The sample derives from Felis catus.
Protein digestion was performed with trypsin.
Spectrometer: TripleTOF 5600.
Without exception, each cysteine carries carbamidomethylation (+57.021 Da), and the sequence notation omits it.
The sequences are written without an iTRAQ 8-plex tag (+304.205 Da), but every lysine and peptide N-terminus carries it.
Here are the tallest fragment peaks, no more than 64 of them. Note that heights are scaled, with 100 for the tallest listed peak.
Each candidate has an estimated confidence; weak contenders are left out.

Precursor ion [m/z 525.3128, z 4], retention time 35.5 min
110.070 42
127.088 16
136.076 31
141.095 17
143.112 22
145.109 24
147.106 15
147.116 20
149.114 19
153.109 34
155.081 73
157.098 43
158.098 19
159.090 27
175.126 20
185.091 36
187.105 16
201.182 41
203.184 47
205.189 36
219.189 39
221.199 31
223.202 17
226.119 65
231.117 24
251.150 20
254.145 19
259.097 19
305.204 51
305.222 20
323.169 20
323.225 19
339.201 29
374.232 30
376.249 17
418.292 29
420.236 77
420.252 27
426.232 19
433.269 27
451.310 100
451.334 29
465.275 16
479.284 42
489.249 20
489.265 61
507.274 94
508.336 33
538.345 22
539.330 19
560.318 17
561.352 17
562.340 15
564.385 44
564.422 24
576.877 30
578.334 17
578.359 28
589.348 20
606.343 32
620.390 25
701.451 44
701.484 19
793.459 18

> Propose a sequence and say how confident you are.
1) DSVPGVSPQLLHIK 99%

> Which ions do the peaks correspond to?
H immonium (110.070), PQL internal (339.201), b1 (420.236), SPQL internal (426.232), y1 (451.310), a2 (479.284), b2-H2O (489.265), b2 (507.274), y7^2 (576.877), a3 (578.334), PQLLH internal (589.348), b3 (606.343), y8^2 (620.390), y3 (701.451)